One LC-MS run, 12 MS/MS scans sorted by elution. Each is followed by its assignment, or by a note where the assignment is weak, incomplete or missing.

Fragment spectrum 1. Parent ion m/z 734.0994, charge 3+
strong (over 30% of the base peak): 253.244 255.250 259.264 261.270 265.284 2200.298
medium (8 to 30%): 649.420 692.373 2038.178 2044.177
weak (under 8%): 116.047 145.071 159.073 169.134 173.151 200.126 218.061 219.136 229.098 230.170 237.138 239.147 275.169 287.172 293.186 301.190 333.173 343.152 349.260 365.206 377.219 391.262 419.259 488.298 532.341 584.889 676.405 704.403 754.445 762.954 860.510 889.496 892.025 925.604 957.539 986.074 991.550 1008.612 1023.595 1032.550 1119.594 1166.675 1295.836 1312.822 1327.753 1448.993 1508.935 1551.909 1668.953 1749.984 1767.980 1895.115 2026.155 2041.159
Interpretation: (tmtpro)-NLC(cam)PVGSSK(tmtpro)PTK(tmtpro)
Probability correct: 0.90
Alternatives: none in contention
Bonds covered: 8 of 11; Source protein: Protein strawberry notch homolog 1 (Sbno1, A0A8C2MLK1); Organism: Cricetulus griseus; Residues whose order the peaks leave open: P4-V5, G6-S7, P10-T11
Fragment ions:
391.26	a1+
419.26	b1+
532.34	b2+
584.89	y5++
649.42	y3+
692.37	b3+
1032.55	b7+
1119.59	b8+
1312.82	y7+
1508.94	y9+
1551.91	b9+
1668.95	y10+
1749.98	b11+
2200.30	parent+

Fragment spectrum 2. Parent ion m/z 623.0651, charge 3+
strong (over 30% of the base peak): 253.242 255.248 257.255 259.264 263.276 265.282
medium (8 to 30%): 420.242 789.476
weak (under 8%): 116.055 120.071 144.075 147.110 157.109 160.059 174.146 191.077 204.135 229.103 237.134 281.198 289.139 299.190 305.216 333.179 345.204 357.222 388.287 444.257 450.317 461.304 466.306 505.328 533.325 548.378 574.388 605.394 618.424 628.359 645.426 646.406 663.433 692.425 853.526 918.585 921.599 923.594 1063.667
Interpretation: (tmtpro)-DILK(tmtpro)PSPGK(tmtpro)
Probability correct: 0.90
Alternatives: none in contention
Bonds covered: 6 of 8; Source protein: Transporter (Slc6a6, G3GS17); Organism: Cricetulus griseus; Residues whose order the peaks leave open: P7-K9
Fragment ions:
305.22	tag ion
420.24	b1+
505.33	a2+
533.33	b2+
605.39	y3+
646.41	b3+
692.43	y4+
789.48	y5+

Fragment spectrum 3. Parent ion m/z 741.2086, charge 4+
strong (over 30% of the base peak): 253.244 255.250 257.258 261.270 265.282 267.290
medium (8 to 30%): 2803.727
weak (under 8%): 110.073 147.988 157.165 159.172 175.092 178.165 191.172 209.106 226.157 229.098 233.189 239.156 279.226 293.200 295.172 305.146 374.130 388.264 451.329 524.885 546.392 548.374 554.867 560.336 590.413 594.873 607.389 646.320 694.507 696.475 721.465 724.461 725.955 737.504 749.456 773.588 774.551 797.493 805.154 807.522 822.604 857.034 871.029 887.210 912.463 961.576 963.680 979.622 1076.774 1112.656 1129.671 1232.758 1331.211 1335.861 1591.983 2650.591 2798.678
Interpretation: (tmtpro)-K(tmtpro)LLITGTEQFNQK(tmtpro)PK(tmtpro)
Probability correct: 0.90
Alternatives: none in contention
Bonds covered: 7 of 14; Residues whose order the peaks leave open: T5-T7, Q9-N11, Q12-K13, P14-K15
Fragment ions:
548.37	y2+
554.87	y4++
724.46	b8-NH3++
737.50	b1+
749.46	y7++
822.60	a2+
963.68	b3+
1076.77	b4+
1335.86	b7+

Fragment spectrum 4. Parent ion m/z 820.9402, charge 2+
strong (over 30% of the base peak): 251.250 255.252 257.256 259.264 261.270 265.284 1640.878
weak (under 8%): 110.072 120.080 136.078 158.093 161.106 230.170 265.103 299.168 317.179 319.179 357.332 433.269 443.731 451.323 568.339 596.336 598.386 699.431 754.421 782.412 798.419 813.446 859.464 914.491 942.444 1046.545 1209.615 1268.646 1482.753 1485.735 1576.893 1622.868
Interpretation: (tmtpro)-QYWC(cam)TFK(tmtpro)
Probability correct: 0.90
Alternatives: none in contention
Bonds covered: 6 of 6; Residues whose order the peaks leave open: none
Fragment ions:
120.08	F immonium
136.08	Y immonium
433.27	b1+
451.32	y1+
568.34	a2+
596.34	b2+
598.39	y2+
699.43	y3+
754.42	a3+
782.41	b3+
859.46	y4+
942.44	b4+
1640.88	parent+

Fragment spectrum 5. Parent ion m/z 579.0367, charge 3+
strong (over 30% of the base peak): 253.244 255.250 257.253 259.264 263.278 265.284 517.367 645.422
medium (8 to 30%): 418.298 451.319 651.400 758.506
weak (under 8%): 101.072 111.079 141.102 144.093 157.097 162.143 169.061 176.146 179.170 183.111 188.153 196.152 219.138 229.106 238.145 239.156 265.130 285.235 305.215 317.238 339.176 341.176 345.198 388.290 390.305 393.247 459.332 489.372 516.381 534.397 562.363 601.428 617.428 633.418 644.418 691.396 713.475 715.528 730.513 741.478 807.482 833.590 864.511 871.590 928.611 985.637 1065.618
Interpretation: (tmtpro)-LVQLLGGVAEK(tmtpro)
Probability correct: 0.99
Alternatives: none in contention
Bonds covered: 9 of 10; Residues whose order the peaks leave open: A9-E10
Fragment ions:
101.07	Q immonium
305.22	tag ion
390.31	a1+
418.30	b1+
451.32	y1+
489.37	a2+
517.37	b2+
617.43	a3+
645.42	b3+
651.40	y3+
730.51	a4+
741.48	b4-NH3+
758.51	b4+
807.48	y5+
864.51	y6+
871.59	b5+
928.61	b6+
985.64	b7+

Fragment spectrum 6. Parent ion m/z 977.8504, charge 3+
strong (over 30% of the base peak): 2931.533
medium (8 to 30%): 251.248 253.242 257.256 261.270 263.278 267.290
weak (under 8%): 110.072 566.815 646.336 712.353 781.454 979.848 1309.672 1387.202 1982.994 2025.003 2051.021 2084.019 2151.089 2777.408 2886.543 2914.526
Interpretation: (tmtpro)-LQTSLTC(cam)NSMVLFDHVGC(cam)LK(tmtpro)
Probability correct: 0.60
Alternatives: none in contention
Fragment ions:
110.07	H immonium
566.82	y7++
781.45	y4+
1309.67	b9+
2151.09	b16+
2931.53	parent+

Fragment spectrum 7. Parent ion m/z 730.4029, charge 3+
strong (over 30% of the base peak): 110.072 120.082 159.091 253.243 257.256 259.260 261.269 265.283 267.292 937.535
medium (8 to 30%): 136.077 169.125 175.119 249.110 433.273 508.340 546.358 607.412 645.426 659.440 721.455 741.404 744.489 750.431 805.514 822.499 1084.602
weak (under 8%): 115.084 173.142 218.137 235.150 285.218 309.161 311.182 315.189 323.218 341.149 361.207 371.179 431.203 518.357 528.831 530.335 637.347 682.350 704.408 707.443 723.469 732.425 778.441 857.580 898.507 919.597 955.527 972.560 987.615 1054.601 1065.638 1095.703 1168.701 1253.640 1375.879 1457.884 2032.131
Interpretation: (tmtpro)-QLLYDFPWTNVGK(tmtpro)
Probability correct: 0.90
Alternatives: none in contention
Bonds covered: 9 of 12; Residues whose order the peaks leave open: P7-T9, G12-K13
Fragment ions:
120.08	F immonium
136.08	Y immonium
159.09	W immonium
433.27	b1+
508.34	y2+
518.36	a2+
546.36	b2+
607.41	y3+
659.44	b3+
721.46	y4+
822.50	b4+
937.54	b5+
1084.60	b6+

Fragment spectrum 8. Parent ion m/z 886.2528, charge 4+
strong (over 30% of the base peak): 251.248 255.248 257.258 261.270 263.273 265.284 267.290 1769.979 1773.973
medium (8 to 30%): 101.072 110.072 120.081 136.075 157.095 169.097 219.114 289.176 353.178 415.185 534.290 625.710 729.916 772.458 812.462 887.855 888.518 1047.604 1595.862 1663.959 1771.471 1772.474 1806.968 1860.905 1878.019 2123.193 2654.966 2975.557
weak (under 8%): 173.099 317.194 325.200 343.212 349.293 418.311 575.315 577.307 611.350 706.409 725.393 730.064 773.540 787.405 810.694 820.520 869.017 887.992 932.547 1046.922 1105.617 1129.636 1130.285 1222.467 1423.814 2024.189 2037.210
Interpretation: (tmtpro)-VFTTQELVQAFTHAPAALEADK(tmtpro)GGK(tmtpro)
Probability correct: 0.60
Alternatives: (tmtpro)-VPSPSNRSFLRPSQGQEGSQDK(tmtpro)VK(tmtpro) isolated at M+1 (prob. 0.10)
More than one sequence is compatible with the scan.
Fragment ions under the best match:
101.07	Q immonium
110.07	H immonium
120.08	F immonium
1046.92	y24+++
1105.62	b7-H2O+
1806.97	b13+
1878.02	b14+

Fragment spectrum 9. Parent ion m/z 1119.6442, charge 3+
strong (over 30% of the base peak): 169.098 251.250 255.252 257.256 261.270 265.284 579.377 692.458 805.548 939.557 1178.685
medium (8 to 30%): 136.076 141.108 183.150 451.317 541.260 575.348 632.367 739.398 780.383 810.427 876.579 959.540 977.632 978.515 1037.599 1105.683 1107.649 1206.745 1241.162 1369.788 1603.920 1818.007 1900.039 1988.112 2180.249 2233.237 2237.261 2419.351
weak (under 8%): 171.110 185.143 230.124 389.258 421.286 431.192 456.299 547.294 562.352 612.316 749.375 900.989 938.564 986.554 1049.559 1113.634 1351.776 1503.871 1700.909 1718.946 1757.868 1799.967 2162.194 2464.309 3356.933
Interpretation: (tmtpro)-AAQGPPLPAAPLNTDVVAYTQTALLQK(tmtpro)
Probability correct: 0.99
Alternatives: none in contention
Bonds covered: 17 of 26; Source protein: Protein ZNRD2 (Znrd2, G3IGT5); Organism: Cricetulus griseus; Residues whose order the peaks leave open: A1-Q3, P5-L7, P8-A9, P11-T14, V17-A18
Fragment ions:
136.08	Y immonium
169.10	internal PA
451.32	y1+
541.26	internal PLNTD
562.35	y2-NH3+
575.35	b3+
579.38	y2+
632.37	b4+
692.46	y3+
805.55	y4+
876.58	y5+
939.56	b7+
977.63	y6+
1105.68	y7+
1107.65	b9+
1113.63	parent-H2O+++
1178.69	b10+
1206.75	y8+
1351.78	y9-H2O+
1369.79	y9+
1603.92	b14+
1700.91	b15-H2O+
1718.95	b15+
1818.01	b16+
1900.04	b17-NH3+
1988.11	b18+
2162.19	y17-NH3+
2233.24	y18-NH3+
2464.31	b22-NH3+

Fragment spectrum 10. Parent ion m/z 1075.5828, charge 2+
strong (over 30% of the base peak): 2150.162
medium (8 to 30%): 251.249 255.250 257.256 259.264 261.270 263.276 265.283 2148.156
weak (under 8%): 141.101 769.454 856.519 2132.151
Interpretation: (tmtpro)-LFGFSPAWDLTC(cam)K(tmtpro)
Probability correct: 0.60
Alternatives: none in contention
Fragment ions:
769.45	b4+
2150.16	parent+

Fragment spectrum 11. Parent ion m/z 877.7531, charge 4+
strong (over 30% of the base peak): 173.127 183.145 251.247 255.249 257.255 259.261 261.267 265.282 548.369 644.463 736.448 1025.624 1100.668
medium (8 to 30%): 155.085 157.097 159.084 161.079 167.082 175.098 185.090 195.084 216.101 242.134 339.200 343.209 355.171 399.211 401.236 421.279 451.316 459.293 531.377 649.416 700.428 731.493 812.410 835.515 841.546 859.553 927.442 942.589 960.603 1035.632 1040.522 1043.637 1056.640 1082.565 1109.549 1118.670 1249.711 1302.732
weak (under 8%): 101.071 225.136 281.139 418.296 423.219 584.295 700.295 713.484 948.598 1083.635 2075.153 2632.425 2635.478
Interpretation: (tmtpro)-ILLSQTTGMAIPLQASSLDDISLVSTPK(tmtpro)
Probability correct: 0.99
Alternatives: none in contention
Bonds covered: 16 of 27; Residues whose order the peaks leave open: T7-G8, A10-I11, P12-I21
Fragment ions:
101.07	Q immonium
339.20	internal PLQ
401.24	internal LVST
418.30	b1+
451.32	y1+
531.38	b2+
548.37	y2+
644.46	b3+
649.42	y3+
713.48	b4-H2O+
731.49	b4+
736.45	y4+
835.52	y5+
841.55	b5-H2O+
859.55	b5+
942.59	b6-H2O+
948.60	y6+
960.60	b6+
1035.63	y7+
1043.64	b7-H2O+
1118.67	b8+
1249.71	b9+
1302.73	b10-H2O+
2075.15	y17+

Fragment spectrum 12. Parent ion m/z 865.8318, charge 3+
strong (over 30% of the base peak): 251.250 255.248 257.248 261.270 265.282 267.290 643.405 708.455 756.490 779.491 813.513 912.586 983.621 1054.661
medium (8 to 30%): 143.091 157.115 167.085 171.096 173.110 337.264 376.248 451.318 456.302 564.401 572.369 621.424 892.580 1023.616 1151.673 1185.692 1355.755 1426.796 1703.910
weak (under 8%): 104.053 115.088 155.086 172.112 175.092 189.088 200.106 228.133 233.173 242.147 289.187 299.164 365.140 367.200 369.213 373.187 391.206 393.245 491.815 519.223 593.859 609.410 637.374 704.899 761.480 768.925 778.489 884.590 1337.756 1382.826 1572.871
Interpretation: (tmtpro)-APVAIGVAAMSTAQMLASGLK(tmtpro)
Probability correct: 0.99
Alternatives: none in contention
Bonds covered: 17 of 20; Residues whose order the peaks leave open: P2-V3, S11-A13
Fragment ions:
104.05	M immonium
189.09	internal ST
228.13	internal GVA
242.15	internal AIG
373.19	internal QML
376.25	b1+
451.32	y1+
564.40	y2+
572.37	b3+
621.42	y3+
643.41	b4+
708.46	y4+
756.49	b5+
761.48	y5-H2O+
779.49	y5+
813.51	b6+
884.59	a7+
892.58	y6+
912.59	b7+
983.62	b8+
1023.62	y7+
1054.66	b9+
1151.67	y8+
1185.69	b10+
1355.76	b12-H2O+
1426.80	b13-H2O+
1572.87	b14+
1703.91	b15+

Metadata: The sample was sourced from Cricetulus griseus. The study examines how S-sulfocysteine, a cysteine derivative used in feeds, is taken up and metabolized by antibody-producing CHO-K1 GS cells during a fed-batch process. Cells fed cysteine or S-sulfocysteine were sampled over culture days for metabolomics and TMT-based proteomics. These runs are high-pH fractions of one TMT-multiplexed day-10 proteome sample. Sample details: run type: fraction series; strain: CHO-K1 GS; material: cells; extract: tryptic peptides, high pH reversed-phase fraction; fraction: fraction 4. The peptides result from digestion with trypsin. Source instrument: timsTOF Pro.